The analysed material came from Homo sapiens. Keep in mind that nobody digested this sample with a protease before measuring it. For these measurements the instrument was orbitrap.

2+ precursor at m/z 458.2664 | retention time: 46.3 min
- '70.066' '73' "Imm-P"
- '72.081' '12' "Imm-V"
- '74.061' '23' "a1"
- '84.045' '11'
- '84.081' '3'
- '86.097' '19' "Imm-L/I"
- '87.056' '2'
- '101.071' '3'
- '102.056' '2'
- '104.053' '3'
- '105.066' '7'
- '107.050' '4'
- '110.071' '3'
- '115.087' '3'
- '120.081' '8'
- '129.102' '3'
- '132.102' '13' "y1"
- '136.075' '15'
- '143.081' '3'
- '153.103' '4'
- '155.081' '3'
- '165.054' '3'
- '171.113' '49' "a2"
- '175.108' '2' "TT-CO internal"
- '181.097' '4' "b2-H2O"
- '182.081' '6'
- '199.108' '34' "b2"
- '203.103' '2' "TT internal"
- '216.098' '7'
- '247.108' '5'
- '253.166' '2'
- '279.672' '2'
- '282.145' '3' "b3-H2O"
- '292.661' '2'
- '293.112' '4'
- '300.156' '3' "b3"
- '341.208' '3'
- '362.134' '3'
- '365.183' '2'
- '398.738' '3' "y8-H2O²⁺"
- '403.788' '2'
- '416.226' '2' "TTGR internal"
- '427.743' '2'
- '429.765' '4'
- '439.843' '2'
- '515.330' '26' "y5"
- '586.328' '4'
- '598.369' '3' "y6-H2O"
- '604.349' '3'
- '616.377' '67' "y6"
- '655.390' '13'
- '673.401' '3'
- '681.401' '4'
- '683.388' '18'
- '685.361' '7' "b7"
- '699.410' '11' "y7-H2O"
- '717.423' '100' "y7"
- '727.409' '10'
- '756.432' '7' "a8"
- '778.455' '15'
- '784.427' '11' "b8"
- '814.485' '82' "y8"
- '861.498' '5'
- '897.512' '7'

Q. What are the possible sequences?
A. TPTTGRAVL, 0.99

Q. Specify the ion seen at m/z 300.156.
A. m/z 300.156 is assigned as b3, that is, the first 3 residues (TPT), charge 1+.

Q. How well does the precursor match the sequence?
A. Theoretical m/z 458.2665; mass error -0.3 ppm.